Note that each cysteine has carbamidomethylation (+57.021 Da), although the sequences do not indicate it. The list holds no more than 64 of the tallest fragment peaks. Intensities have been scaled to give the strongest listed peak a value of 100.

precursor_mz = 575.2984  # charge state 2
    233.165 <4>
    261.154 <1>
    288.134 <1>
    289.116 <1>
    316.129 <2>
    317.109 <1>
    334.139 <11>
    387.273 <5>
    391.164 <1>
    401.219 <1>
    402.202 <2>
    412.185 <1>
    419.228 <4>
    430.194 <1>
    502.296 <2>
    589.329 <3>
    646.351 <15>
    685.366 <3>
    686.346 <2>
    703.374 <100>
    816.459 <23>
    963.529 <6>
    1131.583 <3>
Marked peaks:
387.273  y3+
502.296  y4+
589.329  y5+
646.351  y6+
703.374  y7+
816.459  y8+
963.529  y9+
334.139  b3+
685.366  y7-H2O+
686.346  y7-NH3+
316.129  b3-H2O+
317.109  internal GGSD
Peptide call: GEFIGGSDIVR [99%]
Modified residues: none
Chemical formula: C50H80N14O17
Calculated mass: 1148.5826 Da
Precursor error: -0.3 ppm
Bond coverage: 7 of 10
Protein: Glutaredoxin (CCNA_02591, A0A0H3CA63)
Location: 83-93
Taxon: Caulobacter vibrioides
Precursor neutral mass: 1148.582 Da

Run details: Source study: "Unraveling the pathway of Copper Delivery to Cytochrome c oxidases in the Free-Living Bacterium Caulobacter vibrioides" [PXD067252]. Taxonomy: Caulobacter vibrioides NA1000. Conditions of this sample: strain: NA1000; material: whole cells. Digestion: trypsin. Mass spectrometer used: timsTOF Pro.